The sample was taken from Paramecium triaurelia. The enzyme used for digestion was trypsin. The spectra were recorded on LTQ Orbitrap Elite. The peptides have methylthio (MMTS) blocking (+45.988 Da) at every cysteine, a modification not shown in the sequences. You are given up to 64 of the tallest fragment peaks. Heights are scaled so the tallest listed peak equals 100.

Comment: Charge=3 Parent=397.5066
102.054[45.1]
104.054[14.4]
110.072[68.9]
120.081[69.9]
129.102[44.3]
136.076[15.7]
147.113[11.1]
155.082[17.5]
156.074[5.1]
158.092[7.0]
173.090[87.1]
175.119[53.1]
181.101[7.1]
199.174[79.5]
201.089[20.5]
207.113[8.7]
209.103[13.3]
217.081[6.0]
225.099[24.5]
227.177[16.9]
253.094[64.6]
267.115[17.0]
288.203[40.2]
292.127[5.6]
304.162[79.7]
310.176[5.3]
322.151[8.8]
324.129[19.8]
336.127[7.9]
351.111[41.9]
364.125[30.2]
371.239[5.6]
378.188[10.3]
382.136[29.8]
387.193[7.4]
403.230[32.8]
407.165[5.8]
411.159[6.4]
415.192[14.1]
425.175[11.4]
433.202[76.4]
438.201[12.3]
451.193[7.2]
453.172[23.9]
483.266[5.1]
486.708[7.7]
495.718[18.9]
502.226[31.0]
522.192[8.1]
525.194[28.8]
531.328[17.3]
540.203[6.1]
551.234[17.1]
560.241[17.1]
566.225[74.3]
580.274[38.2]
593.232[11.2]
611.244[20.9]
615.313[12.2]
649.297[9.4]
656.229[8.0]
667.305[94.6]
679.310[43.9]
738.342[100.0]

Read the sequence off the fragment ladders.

The neutral mass calculated from the precursor m/z 397.5066 and charge 3+ is 1189.498 Da.

From a start of water plus a proton (19.018), the y ions read from the C-terminal end:
y1 175.119: +156.101 = R
y2 304.162: +129.043 = E
y3 433.202: +129.040 = E
y4 580.274: +147.072 = F
y5 667.305: +87.031 = S
y6 738.342: +71.037 = A
Mass difference, last y ion to MH+: 452.16 = an unread stretch

Take a proton (1.007) as the start and read the b series from the N-terminus:
b2 201.089: +200.082 = a gap that fits A + E (order open)
b4 453.172: +252.083 = a gap that fits D + H (order open)
b6 611.244: +158.072 = a gap that fits A + S, or G + T (order open)

Combined: [200.082][252.083]ASFEER. These steps give only the mass of each gap.

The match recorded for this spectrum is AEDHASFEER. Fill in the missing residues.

200.082 = AE (calculated 200.080)
252.083 = DH (calculated 252.086)
Peptide mass: 1189.500 Da (calculated).

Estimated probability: 0.99
Marked peaks:
102.05 → immonium E
110.07 → immonium H
120.08 → immonium F
158.09 → y1-NH3
173.09 → a2
175.12 → y1
201.09 → b2
209.10 → int(HA)
225.10 → int(DH-CO)
253.09 → int(DH)
304.16 → y2
324.13 → int(DHA)
364.13 → int(EDH-H2O)
382.14 → int(EDH)
411.16 → int(DHAS)
415.19 → y3-H2O
425.18 → a4
433.20 → y3
438.20 → y7^2
453.17 → b4
486.71 → y8-H2O^2
495.72 → y8^2
551.23 → y9-H2O^2
560.24 → y9^2
580.27 → y4
593.23 → b6-H2O
611.24 → b6
649.30 → y5-H2O
667.31 → y5
738.34 → y6